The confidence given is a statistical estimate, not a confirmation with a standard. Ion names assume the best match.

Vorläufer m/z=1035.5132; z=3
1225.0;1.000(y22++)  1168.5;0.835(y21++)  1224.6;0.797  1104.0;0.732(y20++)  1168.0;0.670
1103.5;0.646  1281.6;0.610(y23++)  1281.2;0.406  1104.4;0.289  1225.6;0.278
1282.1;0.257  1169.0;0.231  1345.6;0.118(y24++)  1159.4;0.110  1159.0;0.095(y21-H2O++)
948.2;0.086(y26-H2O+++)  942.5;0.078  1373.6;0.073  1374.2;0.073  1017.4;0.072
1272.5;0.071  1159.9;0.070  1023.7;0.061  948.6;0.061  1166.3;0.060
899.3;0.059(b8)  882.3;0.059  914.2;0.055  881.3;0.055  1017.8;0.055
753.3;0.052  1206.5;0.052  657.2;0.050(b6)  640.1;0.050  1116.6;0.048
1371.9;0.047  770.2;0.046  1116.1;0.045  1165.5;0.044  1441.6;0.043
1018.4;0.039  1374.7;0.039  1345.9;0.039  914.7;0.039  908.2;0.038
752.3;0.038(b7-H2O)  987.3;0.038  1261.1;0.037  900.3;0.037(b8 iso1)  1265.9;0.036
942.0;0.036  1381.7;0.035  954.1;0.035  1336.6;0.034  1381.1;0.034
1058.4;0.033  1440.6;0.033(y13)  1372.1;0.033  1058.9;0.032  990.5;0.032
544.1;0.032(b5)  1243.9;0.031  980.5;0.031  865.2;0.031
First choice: DENGQLLEPIEEVVVDVDEEHSGVVVQK
Confidence: 90%
Formula: C133H214N34O51
Matched intensity: 40%
Bonds covered: 6 of 27
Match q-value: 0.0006
Residues whose order the peaks leave open: D1-G4, P9-V15, D16-K28

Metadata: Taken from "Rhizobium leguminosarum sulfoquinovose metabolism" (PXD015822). The origin of the sample is Rhizobium cf. leguminosarum. Sample details: material: whole cell lysate; treatment: sulfoquinovose. Protein digestion was performed with trypsin. Instrument: LTQ Orbitrap Elite, CID. MS2 resolution: low (0.5 m/z tolerance).